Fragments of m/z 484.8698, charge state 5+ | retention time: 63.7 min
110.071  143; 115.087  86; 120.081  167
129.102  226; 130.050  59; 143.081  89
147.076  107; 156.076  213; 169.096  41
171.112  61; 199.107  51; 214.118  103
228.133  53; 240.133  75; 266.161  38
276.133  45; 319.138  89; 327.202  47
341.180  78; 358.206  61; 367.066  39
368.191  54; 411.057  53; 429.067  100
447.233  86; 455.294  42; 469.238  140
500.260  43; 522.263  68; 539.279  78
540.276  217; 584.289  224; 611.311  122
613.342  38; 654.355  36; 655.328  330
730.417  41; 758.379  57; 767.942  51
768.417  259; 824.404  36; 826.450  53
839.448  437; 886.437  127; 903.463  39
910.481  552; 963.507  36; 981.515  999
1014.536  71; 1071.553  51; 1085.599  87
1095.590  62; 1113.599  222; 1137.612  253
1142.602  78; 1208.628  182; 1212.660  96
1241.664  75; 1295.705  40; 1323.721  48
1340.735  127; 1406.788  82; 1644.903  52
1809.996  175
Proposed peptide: TPAAQAAFQKVVAGVAAALAHKYH (almost certain)
Modifications: none | Share of listed intensity explained: 81% | From protein: Beta-globin (Hbb-bs, A8DUK4) | Position in protein: 124-147 | Order taken from the database: T1-P2
What each peak is: 981.52 -> y(9); 910.48 -> y(8); 839.45 -> y(7); 655.33 -> y(5); 768.42 -> y(6); 1137.61 -> y(11); 584.29 -> y(4); 1113.60 -> b(11); 540.28 -> b(6); 156.08 -> y(1); 1810.00 -> y(17); 120.08 -> Imm-F; 110.07 -> Imm-H; 469.24 -> b(5); 886.44 -> b(9); 1340.74 -> b(14); 611.31 -> b(7); 214.12 -> int(AAA); 1212.66 -> b(12); 143.08 -> int(AA); 319.14 -> y(2); 1085.60 -> a(11); 447.23 -> y(3); 115.09 -> int(AA-CO); 1406.79 -> y(14); 341.18 -> b(4); 240.13 -> int(PAA); 1014.54 -> b(10); 522.26 -> b(6)-H2O; 1095.59 -> b(11)-H2O; 171.11 -> a(2); 758.38 -> b(8); 368.19 -> int(PAAQ); 228.13 -> int(VAG); 767.94 -> y(15)^2; 199.11 -> b(2); 327.20 -> int(VVAG); 276.13 -> int(FQ); 500.26 -> int(AHKY); 455.29 -> int(QKVV); 169.10 -> int(PA); 266.16 -> int(HK); 654.36 -> y(13)^2

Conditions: Taxonomy: Mus musculus. The sample: extract: 80% acetonitrile supernatant, HLB solid phase extraction, reduced and alkylated peptides. Note that the peptides were measured with no protease digestion. MS used: Q Exactive.